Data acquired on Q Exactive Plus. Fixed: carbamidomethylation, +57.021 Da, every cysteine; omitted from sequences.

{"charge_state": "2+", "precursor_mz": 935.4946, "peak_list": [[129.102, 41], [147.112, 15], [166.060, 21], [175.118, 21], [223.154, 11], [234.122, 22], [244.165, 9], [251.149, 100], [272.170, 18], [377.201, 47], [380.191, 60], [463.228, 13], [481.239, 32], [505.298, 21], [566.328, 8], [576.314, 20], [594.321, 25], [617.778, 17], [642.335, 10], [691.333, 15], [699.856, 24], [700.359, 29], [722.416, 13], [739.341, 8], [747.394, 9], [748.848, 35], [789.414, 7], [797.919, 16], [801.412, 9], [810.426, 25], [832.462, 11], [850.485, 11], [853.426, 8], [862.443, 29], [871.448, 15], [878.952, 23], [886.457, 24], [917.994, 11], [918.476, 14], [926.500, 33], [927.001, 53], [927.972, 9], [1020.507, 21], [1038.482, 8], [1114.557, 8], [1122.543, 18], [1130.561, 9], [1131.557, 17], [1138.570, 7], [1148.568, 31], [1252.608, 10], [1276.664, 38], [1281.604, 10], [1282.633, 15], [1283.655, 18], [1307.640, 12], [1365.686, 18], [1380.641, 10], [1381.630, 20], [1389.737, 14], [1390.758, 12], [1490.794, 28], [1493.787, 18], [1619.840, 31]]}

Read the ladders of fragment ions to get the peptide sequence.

With m/z 935.4946 and charge 2+, the precursor has a neutral mass of 1868.975 Da.

y series, read from the C-terminus, beginning at water plus a proton (19.018):
y1 147.112: +128.094 = K
y3 377.201: +230.089 = a gap that could be E + T, or M + V
y4 505.298: +128.097 = K
y(n) 1020.507: +515.209 = an unresolved gap
y(n) 1148.568: +128.061 = Q
y(n) 1276.664: +128.096 = K
y(n) 1389.737: +113.073 = L/I
y(n) 1490.794: +101.057 = T
y(n) 1619.840: +129.046 = E
The last y ion falls 250.14 short of MH+, which corresponds to a gap that could be H + L/I

b ladder, read from the N-terminal end, beginning with a proton (1.007):
b2 251.149: +250.142 = a gap that could be H + L/I
b3 380.191: +129.042 = E
b4 481.239: +101.048 = T
b5 594.321: +113.082 = L/I
b6 722.416: +128.095 = K
b7 850.485: +128.069 = Q
b9 1138.570: +288.085 = a gap that could be C(+57.02) + Q
b10 1252.608: +114.038 = N
b11 1365.686: +113.078 = L/I
b12 1493.787: +128.101 = K
What remains between the final b ion and the whole peptide (MH+, less water)? 358.18 = an unresolved gap

So far the sequence reads [250.142]ETLKQ[288.085]NLK[230.089]K, with masses in place of the unread parts. I and L are not distinguished.

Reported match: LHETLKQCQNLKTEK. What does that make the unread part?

250.142 Da is LH, whose residues add up to 250.143.
288.085 Da is C[+57.0215]Q, whose residues add up to 288.089.
230.089 Da is TE, whose residues add up to 230.090.
Peptide mass: 1868.978 Da (calculated).

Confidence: 99%
Fragment annotation: 129.102 y(1)-H2O, 147.112 y(1), 223.154 a(2), 251.149 b(2), 377.201 y(3), 380.191 b(3), 463.228 b(4)-H2O, 481.239 b(4), 505.298 y(4), 566.328 a(5), 576.314 b(5)-H2O, 594.321 b(5), 722.416 b(6), 747.394 b(12)^2, 789.414 b(13)-NH3^2, 797.919 b(13)^2, 801.412 y(13)-H2O^2, 810.426 y(13)^2, 832.462 b(7)-H2O, 850.485 b(7), 853.426 b(14)-H2O^2, 862.443 b(14)^2, 878.952 y(14)^2, 1020.507 y(8), 1130.561 y(9)-H2O, 1138.570 b(9), 1148.568 y(9), 1252.608 b(10), 1276.664 y(10), 1365.686 b(11), 1389.737 y(11), 1390.758 y(11) M+1, 1490.794 y(12), 1493.787 b(12), 1619.840 y(13)